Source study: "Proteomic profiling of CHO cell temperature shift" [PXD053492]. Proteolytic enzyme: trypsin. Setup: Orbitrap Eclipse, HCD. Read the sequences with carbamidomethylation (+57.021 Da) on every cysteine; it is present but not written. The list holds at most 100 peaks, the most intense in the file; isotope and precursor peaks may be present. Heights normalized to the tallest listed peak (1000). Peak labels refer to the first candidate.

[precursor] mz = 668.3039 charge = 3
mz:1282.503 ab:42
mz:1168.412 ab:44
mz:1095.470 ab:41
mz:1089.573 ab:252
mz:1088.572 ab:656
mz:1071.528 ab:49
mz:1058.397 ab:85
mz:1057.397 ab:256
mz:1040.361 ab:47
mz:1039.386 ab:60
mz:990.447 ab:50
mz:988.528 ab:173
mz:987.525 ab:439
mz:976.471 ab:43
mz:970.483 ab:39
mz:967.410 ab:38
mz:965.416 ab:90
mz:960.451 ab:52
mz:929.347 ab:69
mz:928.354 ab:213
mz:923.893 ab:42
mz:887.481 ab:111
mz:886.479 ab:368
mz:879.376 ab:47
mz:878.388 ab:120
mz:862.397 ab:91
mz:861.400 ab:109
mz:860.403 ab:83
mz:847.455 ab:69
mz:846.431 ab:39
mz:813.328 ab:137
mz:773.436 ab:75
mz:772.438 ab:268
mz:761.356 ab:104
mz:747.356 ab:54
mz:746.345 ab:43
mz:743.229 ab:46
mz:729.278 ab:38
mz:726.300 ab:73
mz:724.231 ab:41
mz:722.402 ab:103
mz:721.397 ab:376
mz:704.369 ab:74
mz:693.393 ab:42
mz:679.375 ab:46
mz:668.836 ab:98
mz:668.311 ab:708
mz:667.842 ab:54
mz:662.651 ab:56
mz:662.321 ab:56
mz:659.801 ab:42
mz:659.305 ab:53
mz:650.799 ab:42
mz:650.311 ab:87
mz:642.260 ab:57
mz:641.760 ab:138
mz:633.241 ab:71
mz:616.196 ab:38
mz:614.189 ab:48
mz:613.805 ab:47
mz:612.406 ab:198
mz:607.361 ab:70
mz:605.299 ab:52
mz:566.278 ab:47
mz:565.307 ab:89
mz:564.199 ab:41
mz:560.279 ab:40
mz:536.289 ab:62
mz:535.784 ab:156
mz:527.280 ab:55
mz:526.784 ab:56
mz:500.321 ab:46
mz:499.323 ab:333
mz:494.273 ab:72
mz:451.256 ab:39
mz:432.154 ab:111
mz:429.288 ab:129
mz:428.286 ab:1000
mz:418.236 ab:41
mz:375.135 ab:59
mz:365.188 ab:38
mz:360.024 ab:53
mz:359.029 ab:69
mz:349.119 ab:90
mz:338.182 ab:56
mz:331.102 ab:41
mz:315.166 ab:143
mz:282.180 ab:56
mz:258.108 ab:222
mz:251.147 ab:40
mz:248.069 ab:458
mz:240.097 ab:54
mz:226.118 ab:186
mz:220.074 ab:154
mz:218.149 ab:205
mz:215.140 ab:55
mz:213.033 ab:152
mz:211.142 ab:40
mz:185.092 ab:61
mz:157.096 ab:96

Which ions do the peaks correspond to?
157.096: b2
226.118: b3-H2O
315.166: y3
338.182: int. SIH
494.273: b5
566.278: y5
607.361: b6
633.241: y11-NH3 2+
641.760: y11 2+
642.260: y11 2+ iso1
704.369: b7-NH3
721.397: b7
722.402: b7 iso1
726.300: y6
813.328: y7
923.893: y16 2+
928.354: y8
1039.386: y9-H2O
1040.361: y9-NH3
1057.397: y9
1058.397: y9 iso1
1168.412: y10-NH3
1282.503: y11

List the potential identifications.
GVSIHLNPQEDSCNHPQA
Confidence: 0.99